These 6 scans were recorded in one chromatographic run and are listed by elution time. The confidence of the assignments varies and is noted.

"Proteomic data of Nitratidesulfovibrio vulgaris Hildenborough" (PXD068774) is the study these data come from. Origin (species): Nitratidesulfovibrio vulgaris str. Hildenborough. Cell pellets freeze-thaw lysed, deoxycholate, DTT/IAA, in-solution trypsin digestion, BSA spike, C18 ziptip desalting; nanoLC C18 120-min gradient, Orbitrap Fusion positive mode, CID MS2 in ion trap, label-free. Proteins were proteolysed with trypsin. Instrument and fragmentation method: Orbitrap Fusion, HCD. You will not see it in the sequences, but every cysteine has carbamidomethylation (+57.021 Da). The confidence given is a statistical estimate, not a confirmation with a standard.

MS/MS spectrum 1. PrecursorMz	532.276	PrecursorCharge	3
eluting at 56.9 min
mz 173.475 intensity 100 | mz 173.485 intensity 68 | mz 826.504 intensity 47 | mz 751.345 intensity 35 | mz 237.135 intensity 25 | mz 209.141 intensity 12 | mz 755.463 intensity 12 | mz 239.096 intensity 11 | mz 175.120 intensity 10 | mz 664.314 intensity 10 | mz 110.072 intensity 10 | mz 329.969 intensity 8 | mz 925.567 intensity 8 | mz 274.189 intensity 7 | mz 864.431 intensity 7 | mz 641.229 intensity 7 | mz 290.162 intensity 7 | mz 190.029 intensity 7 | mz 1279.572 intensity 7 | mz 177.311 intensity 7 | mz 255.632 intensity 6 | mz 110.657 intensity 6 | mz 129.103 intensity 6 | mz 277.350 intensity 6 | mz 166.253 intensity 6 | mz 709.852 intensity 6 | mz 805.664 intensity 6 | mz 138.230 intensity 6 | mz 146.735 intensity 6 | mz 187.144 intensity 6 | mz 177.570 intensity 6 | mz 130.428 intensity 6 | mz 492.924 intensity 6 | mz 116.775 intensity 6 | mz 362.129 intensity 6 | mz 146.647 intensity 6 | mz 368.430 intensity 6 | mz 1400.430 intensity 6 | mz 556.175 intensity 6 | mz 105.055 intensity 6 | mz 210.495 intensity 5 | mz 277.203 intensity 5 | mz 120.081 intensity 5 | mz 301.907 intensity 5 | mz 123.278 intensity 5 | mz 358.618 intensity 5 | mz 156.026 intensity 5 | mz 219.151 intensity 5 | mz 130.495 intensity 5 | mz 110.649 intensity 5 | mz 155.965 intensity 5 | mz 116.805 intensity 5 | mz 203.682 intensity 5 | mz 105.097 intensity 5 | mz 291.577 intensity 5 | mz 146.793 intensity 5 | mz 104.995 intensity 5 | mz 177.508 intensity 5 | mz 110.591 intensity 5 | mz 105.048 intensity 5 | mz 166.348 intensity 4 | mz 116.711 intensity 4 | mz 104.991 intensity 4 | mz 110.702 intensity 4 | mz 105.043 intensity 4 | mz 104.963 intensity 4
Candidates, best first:
  TKTGELTLSCTEVR - 0.85
Modifications: only the fixed ones; Matched intensity: 11%
Marked peaks: 175.12 y1 +R; 274.19 y2 +V; 664.31 y5 +CTE; 751.35 y6 +S; 864.43 y7 +L

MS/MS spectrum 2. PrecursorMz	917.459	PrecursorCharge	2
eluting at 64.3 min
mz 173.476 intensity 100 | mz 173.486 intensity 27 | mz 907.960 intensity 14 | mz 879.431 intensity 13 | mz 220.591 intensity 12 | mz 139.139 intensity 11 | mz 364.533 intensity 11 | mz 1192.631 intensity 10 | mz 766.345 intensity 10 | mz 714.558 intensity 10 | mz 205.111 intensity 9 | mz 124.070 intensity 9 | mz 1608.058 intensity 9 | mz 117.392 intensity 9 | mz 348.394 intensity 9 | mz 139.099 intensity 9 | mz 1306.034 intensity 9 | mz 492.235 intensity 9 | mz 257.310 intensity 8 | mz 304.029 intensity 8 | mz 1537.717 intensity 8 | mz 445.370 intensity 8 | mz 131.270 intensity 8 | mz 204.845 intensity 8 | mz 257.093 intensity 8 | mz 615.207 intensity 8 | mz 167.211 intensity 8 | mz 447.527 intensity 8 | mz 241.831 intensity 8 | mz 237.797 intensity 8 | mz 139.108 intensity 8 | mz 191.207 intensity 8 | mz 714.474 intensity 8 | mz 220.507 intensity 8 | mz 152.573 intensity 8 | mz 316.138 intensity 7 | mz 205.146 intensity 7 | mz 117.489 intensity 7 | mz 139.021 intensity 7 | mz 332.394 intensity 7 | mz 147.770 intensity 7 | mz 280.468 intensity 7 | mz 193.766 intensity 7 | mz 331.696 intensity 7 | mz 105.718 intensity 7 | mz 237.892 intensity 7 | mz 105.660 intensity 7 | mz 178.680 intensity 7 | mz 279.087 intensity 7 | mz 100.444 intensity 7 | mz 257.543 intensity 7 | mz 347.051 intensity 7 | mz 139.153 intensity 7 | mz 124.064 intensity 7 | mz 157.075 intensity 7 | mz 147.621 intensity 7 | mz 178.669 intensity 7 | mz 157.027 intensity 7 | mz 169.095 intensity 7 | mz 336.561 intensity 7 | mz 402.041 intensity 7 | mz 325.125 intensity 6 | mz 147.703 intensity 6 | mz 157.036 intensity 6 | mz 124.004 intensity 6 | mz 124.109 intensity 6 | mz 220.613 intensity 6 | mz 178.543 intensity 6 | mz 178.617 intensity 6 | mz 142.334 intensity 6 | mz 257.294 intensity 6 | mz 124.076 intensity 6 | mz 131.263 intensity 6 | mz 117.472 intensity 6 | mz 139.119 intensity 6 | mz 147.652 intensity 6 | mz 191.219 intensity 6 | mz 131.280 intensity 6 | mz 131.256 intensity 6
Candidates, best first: no peptide assigned

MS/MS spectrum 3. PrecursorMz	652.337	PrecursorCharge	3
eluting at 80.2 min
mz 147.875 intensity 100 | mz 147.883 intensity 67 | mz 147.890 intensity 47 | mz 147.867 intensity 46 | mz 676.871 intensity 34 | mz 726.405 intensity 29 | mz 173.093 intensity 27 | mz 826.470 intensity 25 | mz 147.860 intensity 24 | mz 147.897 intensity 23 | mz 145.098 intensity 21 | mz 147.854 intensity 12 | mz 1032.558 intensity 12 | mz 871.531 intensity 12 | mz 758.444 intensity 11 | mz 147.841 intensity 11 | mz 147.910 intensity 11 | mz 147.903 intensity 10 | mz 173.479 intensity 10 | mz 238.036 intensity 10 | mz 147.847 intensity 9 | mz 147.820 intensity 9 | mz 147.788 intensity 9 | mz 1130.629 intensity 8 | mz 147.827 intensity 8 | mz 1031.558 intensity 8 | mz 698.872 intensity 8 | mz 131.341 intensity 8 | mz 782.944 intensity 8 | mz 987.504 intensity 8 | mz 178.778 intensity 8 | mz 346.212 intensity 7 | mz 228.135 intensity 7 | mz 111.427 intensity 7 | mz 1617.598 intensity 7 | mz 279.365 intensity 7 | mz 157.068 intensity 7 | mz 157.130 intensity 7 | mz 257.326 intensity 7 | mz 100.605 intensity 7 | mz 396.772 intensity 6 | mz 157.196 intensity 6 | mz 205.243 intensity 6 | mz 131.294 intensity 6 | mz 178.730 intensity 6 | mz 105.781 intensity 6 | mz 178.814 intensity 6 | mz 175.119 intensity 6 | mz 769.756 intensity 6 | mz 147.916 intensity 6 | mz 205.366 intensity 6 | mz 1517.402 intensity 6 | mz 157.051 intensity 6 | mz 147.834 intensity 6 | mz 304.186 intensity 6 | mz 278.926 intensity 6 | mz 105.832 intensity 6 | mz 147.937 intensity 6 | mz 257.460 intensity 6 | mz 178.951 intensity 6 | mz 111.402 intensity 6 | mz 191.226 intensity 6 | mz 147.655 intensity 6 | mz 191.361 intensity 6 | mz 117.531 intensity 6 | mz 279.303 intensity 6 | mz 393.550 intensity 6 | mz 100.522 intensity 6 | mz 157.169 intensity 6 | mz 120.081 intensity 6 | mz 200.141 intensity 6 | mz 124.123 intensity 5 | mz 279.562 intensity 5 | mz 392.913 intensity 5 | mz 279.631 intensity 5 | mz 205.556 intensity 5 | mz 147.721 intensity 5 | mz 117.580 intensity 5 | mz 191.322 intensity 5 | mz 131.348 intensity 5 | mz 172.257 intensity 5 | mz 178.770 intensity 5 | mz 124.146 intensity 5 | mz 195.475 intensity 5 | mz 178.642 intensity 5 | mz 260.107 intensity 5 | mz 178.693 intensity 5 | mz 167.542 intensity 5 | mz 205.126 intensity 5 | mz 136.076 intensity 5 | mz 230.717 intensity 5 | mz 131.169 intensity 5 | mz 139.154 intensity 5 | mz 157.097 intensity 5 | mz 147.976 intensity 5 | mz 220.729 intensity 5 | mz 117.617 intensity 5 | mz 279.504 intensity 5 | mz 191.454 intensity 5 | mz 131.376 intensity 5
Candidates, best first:
  GDMSLVGPRPIVDSEVQR - 0.65
Marked peaks: 175.12 y1 +R; 676.87 y12++; 726.41 y13++ +V; 782.94 y14++ +L; 826.47 y15++ +S
Likely co-fragmented peptide: TAVCIDAILAQK (2+), giving 173.09 b2; 346.21 y3; 758.44 y7; 871.53 y8; 1031.56 y9; 1130.63 y10

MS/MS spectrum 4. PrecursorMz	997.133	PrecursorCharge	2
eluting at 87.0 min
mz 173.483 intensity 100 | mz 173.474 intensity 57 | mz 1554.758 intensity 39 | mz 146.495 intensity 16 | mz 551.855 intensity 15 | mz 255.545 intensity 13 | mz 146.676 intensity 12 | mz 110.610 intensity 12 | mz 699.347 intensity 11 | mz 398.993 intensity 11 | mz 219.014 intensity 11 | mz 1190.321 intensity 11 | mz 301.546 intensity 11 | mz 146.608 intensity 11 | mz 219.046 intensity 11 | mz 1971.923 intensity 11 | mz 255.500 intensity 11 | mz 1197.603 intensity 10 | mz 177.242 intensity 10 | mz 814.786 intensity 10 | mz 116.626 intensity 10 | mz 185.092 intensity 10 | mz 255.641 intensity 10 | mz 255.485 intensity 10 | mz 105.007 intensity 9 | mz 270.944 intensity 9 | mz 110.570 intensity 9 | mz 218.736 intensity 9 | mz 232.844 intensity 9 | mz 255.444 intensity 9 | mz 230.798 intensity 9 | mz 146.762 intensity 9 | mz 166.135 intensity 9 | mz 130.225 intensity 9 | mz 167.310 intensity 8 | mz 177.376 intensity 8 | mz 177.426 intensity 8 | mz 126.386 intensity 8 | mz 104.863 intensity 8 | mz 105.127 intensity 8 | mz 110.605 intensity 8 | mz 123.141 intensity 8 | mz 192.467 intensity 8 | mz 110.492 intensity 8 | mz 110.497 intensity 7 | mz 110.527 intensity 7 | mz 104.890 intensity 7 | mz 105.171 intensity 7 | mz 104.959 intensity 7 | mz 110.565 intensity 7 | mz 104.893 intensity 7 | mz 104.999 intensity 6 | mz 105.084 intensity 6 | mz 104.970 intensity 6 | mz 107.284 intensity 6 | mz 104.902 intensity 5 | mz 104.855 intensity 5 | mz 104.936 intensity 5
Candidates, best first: unassigned

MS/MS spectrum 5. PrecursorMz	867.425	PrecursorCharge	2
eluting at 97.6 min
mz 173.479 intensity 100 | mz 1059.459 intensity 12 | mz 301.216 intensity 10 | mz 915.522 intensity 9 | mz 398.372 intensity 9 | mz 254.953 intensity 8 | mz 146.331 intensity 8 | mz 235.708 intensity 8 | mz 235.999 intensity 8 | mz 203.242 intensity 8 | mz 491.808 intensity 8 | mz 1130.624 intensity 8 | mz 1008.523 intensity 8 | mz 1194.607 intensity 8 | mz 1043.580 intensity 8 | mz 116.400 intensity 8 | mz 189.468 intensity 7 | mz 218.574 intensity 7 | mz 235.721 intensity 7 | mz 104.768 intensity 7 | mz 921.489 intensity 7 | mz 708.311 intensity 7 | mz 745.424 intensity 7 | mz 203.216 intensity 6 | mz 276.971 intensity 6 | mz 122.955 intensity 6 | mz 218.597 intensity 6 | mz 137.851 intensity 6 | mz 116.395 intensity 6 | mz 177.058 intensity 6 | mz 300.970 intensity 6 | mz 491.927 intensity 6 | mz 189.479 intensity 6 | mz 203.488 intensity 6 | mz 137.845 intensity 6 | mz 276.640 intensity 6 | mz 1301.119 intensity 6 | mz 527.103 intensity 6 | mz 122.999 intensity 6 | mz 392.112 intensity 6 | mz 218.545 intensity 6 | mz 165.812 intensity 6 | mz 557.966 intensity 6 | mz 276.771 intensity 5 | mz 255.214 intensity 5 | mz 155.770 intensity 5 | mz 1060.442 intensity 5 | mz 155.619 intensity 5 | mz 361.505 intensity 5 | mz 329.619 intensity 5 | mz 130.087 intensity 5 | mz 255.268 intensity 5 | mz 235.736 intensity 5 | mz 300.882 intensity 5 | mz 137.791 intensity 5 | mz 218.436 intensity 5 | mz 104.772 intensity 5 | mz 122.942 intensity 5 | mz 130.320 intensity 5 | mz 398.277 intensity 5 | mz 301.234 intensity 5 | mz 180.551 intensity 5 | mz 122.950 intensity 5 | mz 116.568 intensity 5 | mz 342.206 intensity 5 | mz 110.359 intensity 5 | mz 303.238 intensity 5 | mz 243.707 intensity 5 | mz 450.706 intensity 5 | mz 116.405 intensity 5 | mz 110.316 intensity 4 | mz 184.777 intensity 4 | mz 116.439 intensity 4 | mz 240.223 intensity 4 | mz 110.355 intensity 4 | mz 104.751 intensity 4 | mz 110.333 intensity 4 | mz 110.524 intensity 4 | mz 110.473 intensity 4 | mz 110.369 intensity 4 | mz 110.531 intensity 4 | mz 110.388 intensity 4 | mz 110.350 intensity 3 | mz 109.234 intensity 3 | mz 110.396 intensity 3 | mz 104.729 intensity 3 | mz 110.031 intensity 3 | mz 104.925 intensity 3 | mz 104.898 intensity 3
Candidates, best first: unidentified

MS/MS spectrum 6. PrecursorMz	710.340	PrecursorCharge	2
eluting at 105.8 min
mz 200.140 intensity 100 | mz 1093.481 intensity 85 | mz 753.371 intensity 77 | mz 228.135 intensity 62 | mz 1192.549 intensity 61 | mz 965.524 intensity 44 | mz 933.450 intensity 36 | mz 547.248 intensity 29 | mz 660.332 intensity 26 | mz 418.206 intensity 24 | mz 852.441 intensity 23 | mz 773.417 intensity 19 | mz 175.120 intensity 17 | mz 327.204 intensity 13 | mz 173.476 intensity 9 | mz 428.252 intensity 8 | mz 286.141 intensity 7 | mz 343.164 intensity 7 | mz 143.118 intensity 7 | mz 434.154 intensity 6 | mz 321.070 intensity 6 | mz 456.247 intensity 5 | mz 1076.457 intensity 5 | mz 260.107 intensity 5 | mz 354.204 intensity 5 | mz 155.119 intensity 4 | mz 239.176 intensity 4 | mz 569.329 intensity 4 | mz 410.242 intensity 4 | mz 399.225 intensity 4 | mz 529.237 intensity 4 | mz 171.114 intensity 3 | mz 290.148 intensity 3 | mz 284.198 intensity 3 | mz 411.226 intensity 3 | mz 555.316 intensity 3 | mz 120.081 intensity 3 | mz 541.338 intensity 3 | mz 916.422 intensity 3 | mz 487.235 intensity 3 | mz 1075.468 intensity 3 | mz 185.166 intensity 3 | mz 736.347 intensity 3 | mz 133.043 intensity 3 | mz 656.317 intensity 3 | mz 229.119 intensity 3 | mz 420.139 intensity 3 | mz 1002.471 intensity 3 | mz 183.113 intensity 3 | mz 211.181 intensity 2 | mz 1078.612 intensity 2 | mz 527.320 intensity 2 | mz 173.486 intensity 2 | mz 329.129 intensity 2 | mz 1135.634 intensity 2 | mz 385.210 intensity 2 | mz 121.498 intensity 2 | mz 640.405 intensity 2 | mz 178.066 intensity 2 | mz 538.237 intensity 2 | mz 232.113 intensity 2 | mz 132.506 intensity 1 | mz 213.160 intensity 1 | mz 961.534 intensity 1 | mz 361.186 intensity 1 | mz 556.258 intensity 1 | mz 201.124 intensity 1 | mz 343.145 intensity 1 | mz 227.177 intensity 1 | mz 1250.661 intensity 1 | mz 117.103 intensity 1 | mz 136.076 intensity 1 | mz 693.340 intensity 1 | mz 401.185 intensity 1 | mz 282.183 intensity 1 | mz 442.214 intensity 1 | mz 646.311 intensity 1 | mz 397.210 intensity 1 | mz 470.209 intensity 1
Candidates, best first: no reliable match
Some peaks fit a peptide that may have been co-isolated: GLDGILVPGGFGYR (2+), giving 171.11 b2; 175.12 y1; 286.14 b3; 343.16 b4; 456.25 b5; 569.33 b6; 656.32 y6; 753.37 y7; 852.44 y8; 965.52 y9; 1250.66 y12